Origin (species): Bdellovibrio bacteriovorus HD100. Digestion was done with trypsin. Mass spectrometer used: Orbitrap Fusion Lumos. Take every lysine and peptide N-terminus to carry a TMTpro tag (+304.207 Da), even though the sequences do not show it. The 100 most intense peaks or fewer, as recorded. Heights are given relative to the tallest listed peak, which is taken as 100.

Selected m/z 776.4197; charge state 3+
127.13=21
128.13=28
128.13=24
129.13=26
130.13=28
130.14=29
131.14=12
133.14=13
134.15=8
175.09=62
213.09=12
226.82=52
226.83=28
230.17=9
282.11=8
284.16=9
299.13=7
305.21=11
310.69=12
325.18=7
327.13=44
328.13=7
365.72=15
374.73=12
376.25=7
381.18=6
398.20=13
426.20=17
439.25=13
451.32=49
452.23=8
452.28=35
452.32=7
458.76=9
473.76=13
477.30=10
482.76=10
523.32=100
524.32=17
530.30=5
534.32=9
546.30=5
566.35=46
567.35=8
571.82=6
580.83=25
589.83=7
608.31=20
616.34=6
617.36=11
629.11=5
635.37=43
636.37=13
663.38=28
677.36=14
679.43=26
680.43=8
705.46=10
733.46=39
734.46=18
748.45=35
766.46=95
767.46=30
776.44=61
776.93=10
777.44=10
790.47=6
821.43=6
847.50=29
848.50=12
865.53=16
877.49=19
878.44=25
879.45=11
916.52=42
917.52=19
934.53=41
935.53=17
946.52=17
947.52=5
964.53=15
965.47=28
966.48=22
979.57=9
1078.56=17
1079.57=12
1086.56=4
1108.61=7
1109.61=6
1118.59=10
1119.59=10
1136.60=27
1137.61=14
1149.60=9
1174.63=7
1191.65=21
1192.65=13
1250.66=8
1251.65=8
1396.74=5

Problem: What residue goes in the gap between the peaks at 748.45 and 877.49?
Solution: Measured gap 129.04 versus residue mass 129.04: a match to glutamate (E).

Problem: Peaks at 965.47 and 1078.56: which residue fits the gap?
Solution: gap=113.09; residue=leucine or isoleucine (L/I); residue mass=113.08

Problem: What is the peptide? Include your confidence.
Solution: ASATIESLTALSGNVGVNYR, 99%

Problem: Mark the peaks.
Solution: 127.13 tag reporter; 128.13 tag reporter; 128.13 tag reporter; 129.13 tag reporter; 130.13 tag reporter; 130.14 tag reporter; 131.14 tag reporter; 133.14 tag reporter; 134.15 tag reporter; 305.21 intact tag; 376.25 b_1; 452.23 y_3; 534.32 b_3; 608.31 y_5; 617.36 b_4-H2O; 635.37 b_4; 636.37 b_4 iso1; 748.45 b_5; 821.43 y_7; 877.49 b_6; 878.44 y_8; 946.52 b_7-H2O; 947.52 b_7-H2O iso1; 964.53 b_7; 965.47 y_9; 966.48 y_9 iso1; 1078.56 y_10; 1079.57 y_10 iso1; 1149.60 y_11; 1250.66 y_12

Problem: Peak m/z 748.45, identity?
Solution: The annotation at m/z 748.45 is b_5, which stands for the first 5 residues (ASATI), charge 1+.

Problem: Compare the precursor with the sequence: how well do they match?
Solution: Calculated m/z: 776.4224; error: -3.5 ppm.

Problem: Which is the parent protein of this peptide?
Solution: Uncharacterized protein (Bd2005, Q6MLK3), residues 94 to 113.

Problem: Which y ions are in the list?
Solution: y3, y5, y7, y8, y9, y10, y11 and y12.